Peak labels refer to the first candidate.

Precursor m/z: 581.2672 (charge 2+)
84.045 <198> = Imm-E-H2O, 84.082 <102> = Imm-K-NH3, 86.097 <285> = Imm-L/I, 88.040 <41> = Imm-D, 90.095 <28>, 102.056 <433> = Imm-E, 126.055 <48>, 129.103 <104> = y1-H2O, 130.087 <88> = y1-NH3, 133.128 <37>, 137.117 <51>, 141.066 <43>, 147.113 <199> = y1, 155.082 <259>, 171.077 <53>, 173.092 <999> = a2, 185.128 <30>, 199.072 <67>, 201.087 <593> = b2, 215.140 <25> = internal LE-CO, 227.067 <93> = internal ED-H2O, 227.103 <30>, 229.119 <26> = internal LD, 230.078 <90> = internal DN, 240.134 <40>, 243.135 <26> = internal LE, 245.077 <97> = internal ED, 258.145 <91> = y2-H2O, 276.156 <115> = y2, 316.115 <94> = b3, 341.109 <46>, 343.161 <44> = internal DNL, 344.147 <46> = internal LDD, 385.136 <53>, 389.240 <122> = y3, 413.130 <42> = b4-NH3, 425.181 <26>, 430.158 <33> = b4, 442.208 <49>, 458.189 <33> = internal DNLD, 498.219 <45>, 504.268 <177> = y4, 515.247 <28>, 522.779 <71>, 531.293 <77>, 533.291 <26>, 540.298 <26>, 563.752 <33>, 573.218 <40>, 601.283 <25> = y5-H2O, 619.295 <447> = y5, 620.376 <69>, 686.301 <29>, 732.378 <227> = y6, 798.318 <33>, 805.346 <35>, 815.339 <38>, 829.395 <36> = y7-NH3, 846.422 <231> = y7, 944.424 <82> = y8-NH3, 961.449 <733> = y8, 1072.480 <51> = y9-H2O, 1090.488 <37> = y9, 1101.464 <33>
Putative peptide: AEDNLDDLEK (prob. 0.99)
Modifications: none; Elemental formula: C47H76N12O22; Error: +0.1 ppm; Backbone bonds with an ion: 9 of 9; Protein match: Serine/arginine repetitive matrix protein 1 (SRRM1, Q8IYB3); Protein positions: 876-885; Species: Homo sapiens; Observed mass: 1160.520 Da; Residues whose order the peaks leave open: none

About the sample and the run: Species sampled: Homo sapiens. Conditions of this sample: strain: U2OS; material: cells; time: 2 h; extract: TiO2 phosphopeptide enrichment; method: SILAC; Q Exactive; fraction: TiO2 round 2, SCX fraction 02. The method of fragmentation was HCD.